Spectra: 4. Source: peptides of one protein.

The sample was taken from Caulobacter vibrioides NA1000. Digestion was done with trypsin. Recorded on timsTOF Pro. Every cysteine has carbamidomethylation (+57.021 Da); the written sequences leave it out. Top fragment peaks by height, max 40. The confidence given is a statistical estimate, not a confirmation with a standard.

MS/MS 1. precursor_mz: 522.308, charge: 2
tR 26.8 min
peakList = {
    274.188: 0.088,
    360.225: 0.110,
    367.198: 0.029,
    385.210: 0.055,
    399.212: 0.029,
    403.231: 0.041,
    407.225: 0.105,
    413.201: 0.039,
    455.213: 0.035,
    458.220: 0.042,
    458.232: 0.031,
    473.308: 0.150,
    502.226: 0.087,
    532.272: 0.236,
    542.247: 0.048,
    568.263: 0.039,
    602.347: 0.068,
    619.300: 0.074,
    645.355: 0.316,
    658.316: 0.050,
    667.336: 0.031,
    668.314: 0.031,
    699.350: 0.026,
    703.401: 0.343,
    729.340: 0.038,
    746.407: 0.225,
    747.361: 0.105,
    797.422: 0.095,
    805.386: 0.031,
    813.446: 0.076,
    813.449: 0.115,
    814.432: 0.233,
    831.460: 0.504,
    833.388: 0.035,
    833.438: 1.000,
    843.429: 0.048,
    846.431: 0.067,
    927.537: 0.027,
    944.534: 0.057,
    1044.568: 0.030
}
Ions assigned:
831.46,y7
703.40,y6
814.43,y7-NH3
473.31,y4
360.23,y3
407.23,y7-H2O²⁺
813.45,y7-H2O
602.35,y5
944.53,y8
Putative peptide: VIQTELNVK
Estimated probability: 99%

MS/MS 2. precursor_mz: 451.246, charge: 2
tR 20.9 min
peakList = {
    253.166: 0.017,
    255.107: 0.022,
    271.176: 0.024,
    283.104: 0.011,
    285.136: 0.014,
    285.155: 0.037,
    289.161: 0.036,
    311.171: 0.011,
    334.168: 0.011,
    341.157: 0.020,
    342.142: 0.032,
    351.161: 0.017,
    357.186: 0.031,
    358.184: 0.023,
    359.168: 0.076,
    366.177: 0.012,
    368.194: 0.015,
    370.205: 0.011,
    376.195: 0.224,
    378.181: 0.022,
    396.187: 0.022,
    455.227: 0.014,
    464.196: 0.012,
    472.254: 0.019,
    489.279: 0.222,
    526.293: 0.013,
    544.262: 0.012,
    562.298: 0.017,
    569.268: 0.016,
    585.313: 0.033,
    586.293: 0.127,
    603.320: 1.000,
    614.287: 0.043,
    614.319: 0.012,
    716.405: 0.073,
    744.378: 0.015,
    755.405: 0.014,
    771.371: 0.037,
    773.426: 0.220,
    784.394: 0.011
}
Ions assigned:
603.32,y5
376.20,y3
489.28,y4
773.43,y7
586.29,y5-NH3
359.17,y3-NH3
716.41,y6
285.16,int GIN
289.16,y2
585.31,y5-H2O
358.18,y3-H2O
396.19,b5-NH3
472.25,y4-NH3
755.41,y7-H2O
526.29,b6
Putative peptide: GAGINISNR
Estimated probability: 99%

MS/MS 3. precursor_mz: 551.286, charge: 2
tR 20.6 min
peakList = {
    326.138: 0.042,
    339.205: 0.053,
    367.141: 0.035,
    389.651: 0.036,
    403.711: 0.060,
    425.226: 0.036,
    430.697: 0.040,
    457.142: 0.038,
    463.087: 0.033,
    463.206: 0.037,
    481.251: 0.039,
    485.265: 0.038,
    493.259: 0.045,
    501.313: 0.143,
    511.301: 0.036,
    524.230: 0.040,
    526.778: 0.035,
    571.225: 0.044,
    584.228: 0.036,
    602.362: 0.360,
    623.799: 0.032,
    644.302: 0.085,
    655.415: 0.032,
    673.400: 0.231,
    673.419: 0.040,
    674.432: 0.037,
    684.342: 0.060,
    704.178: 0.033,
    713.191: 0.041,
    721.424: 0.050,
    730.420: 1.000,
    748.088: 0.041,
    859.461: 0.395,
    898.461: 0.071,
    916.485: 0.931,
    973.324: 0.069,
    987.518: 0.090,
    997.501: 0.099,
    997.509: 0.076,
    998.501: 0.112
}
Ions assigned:
730.42,y7
916.49,y9
859.46,y8
602.36,y5
673.40,y6
501.31,y4
987.52,y10
584.23,b7-NH3
Putative peptide: NAGEGATVNIR
Estimated probability: 99%

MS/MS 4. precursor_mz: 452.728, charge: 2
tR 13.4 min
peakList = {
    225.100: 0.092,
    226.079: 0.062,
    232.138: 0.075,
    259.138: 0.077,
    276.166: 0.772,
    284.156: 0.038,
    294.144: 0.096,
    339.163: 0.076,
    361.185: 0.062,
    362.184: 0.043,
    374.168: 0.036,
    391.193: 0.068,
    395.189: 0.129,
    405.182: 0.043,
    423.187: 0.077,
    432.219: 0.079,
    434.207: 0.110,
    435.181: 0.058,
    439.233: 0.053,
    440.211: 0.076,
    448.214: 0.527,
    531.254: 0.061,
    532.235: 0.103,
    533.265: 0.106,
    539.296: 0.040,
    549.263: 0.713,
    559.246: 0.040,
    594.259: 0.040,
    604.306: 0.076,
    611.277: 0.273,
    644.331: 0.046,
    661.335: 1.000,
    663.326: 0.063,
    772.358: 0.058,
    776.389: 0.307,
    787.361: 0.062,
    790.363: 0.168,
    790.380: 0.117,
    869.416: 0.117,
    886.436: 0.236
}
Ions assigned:
276.17,y2
549.26,y5
448.21,y4
776.39,y7
611.28,b6-H2O
532.24,y5-NH3
225.10,b2-H2O
259.14,y2-NH3
339.16,b3-NH3
440.21,b4-NH3
391.19,y3
226.08,b2-NH3
531.25,y5-H2O
439.23,b4-H2O
644.33,y6-H2O
374.17,y3-NH3
Putative peptide: QNLTGDTR
Estimated probability: 99%

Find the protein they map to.
TonB-dependent receptor (CCNA_01021, A0A0H3C6A4).

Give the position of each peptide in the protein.
NAGEGATVNIR (99-109), GAGINISNR (298-306), VIQTELNVK (708-716), QNLTGDTR (717-724).

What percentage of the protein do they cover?
That is 37 of 1037 residues, so 4%.